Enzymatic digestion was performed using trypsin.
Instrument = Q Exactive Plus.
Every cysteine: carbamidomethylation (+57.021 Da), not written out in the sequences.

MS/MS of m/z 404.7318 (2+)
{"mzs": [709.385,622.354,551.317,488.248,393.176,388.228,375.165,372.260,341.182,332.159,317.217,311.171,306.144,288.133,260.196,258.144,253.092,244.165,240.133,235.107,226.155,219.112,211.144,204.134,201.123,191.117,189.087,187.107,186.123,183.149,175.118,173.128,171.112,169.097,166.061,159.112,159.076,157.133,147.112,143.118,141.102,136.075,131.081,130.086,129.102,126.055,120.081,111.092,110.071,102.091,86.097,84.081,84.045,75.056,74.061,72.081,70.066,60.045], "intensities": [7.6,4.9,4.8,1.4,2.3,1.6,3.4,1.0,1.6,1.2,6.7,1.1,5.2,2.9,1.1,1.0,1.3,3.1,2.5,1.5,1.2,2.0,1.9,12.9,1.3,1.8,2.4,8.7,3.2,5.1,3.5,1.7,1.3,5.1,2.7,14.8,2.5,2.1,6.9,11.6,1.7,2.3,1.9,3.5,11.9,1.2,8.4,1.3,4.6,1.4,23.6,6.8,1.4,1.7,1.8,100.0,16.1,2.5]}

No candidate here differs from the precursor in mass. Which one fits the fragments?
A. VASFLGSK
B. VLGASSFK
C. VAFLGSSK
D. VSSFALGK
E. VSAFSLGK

E

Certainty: 99%
Interpreted peaks: 72.08 [immonium V], 86.10 [immonium L/I], 159.11 [a2], 204.13 [y2], 129.10 [y1-H2O], 143.12 [int LG-CO], 187.11 [b2], 120.08 [immonium F], 709.39 [y7], 147.11 [y1], 84.08 [immonium K-NH3], 317.22 [y3], 306.14 [int SAF], 169.10 [b2-H2O], 622.35 [y6], 551.32 [y5], 130.09 [y1-NH3], 186.12 [y2-H2O], 288.13 [int SAF-H2O], 159.08 [int SA], 60.05 [immonium S], 240.13 [b3-H2O], 393.18 [int SAFS], 219.11 [int AF], 131.08 [int SA-CO], 191.12 [int AF-CO], 173.13 [int SL-CO], 235.11 [int FS], 171.11 [int LG], 201.12 [int SL], 258.14 [b3]